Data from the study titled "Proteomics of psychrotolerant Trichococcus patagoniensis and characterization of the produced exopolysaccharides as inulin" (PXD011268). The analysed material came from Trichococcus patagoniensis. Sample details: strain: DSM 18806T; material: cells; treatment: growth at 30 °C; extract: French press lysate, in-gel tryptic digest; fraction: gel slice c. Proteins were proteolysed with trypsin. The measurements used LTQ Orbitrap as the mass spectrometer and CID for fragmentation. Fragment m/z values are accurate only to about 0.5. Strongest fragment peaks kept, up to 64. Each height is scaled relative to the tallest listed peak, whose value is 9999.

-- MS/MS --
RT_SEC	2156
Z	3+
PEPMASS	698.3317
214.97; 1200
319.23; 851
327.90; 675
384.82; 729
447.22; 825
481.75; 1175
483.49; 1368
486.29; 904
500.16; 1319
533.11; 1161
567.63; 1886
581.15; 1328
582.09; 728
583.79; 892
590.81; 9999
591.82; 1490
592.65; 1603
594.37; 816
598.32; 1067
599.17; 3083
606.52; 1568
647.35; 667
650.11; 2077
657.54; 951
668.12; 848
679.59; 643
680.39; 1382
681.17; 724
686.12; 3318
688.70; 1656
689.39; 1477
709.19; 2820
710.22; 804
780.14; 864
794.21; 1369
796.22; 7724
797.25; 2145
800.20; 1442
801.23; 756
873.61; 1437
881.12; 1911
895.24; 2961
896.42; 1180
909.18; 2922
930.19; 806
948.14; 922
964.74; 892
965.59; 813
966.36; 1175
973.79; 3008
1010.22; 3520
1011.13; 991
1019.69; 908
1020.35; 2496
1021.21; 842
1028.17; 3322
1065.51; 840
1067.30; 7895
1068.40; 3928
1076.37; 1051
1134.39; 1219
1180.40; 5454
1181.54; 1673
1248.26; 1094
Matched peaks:
1028.17  y9
973.79  b18++
909.18  b8 or b17++
709.19  b6
650.11  b12++
881.12  y8
592.65  y11++
606.52  b11++
800.20  b15++
873.61  b16++
794.21  y7
483.49  b9++
966.36  b9
533.11  b10++
657.54  y12++
964.74  b18-H2O++
780.14  b7
1065.51  b10
710.22  b6 iso1
Interpretation: HTIIMLAEGVM[+15.9949]SGNEFAEK
Probability: 0.90
Modifications: oxidation on M11
Molecular formula: C90H145N23O30S2
Calculated monoisotopic mass: 2091.9969 Da
Cleavages seen: 10 of 18
Source protein: ATP-dependent 6-phosphofructokinase (pfkA, A0A2T5ILH8)
Position in protein: 215-233
Organism: Trichococcus patagoniensis